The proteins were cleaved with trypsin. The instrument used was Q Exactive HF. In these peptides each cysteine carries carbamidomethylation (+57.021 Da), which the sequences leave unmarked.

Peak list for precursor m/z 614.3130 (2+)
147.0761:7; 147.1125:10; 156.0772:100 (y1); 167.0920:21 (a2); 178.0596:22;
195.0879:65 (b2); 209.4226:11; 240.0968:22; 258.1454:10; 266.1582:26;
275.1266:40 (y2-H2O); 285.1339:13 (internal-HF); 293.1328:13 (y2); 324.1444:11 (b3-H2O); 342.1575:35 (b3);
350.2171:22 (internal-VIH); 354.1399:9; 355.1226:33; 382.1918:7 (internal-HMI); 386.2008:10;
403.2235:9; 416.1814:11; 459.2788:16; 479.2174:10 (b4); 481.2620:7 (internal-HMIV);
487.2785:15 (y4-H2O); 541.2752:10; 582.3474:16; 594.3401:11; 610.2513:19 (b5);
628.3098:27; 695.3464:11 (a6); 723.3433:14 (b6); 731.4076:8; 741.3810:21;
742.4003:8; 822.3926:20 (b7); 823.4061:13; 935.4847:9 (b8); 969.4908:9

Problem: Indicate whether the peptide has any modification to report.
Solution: No, none to report.

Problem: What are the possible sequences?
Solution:
1. GHFHMIVIHH: very high

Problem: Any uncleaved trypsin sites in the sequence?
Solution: It has none.

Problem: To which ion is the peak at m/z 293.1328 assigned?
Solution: Identity of m/z 293.1328: y2 - the last 2 residues (HH), charge 1+.

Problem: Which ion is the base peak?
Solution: For m/z 156.0772, the assignment is y1: the last residue (H), charge 1+.

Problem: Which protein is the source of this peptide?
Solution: Semenogelin-2 (SEMG2, Q02383), residues 121 to 130.